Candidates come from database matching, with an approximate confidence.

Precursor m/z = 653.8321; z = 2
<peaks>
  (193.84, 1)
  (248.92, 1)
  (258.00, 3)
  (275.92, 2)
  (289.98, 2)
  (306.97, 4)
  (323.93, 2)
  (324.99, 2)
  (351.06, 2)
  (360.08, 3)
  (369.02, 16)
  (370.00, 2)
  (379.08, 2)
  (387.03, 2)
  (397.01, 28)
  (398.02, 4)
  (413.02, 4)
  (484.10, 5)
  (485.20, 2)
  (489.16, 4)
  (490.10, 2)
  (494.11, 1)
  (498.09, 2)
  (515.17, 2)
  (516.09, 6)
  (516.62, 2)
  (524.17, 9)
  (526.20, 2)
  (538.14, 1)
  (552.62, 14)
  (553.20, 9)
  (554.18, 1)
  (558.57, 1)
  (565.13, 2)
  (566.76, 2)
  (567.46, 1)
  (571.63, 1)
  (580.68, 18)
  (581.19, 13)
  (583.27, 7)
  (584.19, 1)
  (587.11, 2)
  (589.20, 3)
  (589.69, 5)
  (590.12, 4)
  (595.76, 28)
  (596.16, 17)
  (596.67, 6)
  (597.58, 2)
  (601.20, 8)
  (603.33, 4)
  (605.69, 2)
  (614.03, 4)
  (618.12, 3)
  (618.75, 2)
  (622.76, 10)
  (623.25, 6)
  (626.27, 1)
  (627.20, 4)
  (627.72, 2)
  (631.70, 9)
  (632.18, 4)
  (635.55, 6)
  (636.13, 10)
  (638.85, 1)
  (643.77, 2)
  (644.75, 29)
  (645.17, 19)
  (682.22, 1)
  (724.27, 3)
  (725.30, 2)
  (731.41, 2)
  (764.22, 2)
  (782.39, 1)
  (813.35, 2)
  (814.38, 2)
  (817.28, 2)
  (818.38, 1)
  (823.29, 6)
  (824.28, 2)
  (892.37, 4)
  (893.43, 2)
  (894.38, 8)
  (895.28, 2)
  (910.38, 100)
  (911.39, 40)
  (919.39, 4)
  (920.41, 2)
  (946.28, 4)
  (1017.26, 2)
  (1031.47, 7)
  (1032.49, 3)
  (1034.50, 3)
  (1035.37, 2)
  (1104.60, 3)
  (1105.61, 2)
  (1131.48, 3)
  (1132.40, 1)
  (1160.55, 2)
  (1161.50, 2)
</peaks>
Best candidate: TTGHPMVVAHEK - 99%
Mods: none
Formula: C56H91N17O17S
Monoisotopic mass: 1305.6500 Da
Mass error: -0.2 ppm
Bond coverage: 10 of 11
Stretches of unproven order: M6-V7
Ions assigned:
y2-H2O 258.00
a4 369.02
b4-H2O 379.08
b4 397.01
b4 M+1 398.02
y3 413.02
y4 484.10
y4 M+1 485.20
y9^2 524.17
y10^2 552.62
b11^2 580.68
y5 583.27
y5 M+1 584.19
y11^2 603.33
p-H2O^2 644.75
b7 724.27
b7 M+1 725.30
y7 813.35
b8 823.29
b8 M+1 824.28
y8-H2O 892.37
b9 894.38
b9 M+1 895.28
y8 910.38
y8 M+1 911.39
b10 1031.47
b10 M+1 1032.49
y10 1104.60

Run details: Sample source (organism): Rhizobium cf. leguminosarum. Whole-cell lysates in SDS buffer, acetone precipitation, urea/thiourea resuspension, TCEP reduction, chloroacetamide alkylation, overnight trypsin digestion, C18 StageTip cleanup; label-free DDA on LTQ Orbitrap Elite. Sample conditions: material: whole cell lysate; treatment: sulfoquinovose. Digestion protease: trypsin. Spectra were acquired by CID fragmentation; the instrument was LTQ Orbitrap Elite. The fragment scans are low resolution (about ±0.5 m/z).